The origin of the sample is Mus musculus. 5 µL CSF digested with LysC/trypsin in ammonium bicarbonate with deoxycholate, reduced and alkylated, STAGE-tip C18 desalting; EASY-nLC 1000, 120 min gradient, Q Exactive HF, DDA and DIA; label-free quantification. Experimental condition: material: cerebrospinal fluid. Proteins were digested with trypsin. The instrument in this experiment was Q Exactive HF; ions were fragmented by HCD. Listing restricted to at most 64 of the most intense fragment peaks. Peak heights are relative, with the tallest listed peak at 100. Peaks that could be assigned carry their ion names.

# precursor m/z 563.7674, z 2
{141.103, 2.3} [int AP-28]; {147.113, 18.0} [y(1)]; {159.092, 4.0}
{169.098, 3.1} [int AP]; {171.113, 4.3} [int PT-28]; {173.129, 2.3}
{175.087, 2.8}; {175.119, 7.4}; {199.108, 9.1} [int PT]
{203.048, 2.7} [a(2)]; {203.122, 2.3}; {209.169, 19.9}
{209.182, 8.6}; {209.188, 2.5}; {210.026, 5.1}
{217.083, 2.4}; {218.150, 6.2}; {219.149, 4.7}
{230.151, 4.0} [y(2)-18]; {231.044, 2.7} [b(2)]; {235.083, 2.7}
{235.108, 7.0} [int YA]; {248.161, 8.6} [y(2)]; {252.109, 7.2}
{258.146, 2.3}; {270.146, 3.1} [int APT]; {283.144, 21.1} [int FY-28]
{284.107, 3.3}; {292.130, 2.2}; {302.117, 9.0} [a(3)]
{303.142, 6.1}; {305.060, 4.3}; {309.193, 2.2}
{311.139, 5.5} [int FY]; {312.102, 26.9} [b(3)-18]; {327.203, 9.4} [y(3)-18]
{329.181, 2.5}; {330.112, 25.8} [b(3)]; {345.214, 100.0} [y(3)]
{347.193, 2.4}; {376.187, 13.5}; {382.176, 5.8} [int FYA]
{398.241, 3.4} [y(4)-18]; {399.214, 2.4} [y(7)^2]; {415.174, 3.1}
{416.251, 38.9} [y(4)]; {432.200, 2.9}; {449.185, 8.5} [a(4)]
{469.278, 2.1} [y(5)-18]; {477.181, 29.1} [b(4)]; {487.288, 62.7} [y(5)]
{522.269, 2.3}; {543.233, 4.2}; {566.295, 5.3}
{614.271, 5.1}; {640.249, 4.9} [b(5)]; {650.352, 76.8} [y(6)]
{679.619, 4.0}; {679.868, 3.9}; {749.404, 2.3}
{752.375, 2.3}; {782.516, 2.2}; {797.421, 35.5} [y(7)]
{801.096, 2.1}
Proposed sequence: C[Pyro-carbamidomethyl]SVFYAAPTK, favoured, 75%
Neutral mass: 1125.520 Da